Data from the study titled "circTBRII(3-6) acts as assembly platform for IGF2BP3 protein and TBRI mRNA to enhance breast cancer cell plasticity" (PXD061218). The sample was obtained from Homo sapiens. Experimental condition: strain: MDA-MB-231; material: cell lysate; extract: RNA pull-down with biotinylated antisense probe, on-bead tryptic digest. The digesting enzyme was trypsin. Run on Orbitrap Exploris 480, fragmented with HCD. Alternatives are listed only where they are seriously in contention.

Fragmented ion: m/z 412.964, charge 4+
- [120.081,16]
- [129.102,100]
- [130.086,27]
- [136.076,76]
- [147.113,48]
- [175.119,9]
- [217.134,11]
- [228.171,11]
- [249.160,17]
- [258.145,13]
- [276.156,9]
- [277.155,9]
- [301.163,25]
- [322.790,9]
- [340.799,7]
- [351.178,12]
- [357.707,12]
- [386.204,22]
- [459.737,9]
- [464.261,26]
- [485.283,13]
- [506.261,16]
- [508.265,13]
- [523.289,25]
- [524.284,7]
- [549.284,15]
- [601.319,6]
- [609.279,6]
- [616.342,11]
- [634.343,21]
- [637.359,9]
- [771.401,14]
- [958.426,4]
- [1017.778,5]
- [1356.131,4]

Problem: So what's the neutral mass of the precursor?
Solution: By the relation M = (m/z − 1.00728) × 4, M is 1647.827 Da.

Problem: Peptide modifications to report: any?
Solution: The answer is no.

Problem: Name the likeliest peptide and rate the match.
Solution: KVYDQPFHSSALEK - near certain, 99%

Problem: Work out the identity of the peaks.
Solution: y1 (147.113), y2 (276.156), y6 (634.343), y7 (771.401), y7 2+ (386.204), y8 2+ (459.737), y9 2+ (508.265), b2 (228.171), b4 (506.261), y1-H2O (129.102), y1-NH3 (130.086), y2-H2O (258.145), imm F (120.081), imm Y (136.076)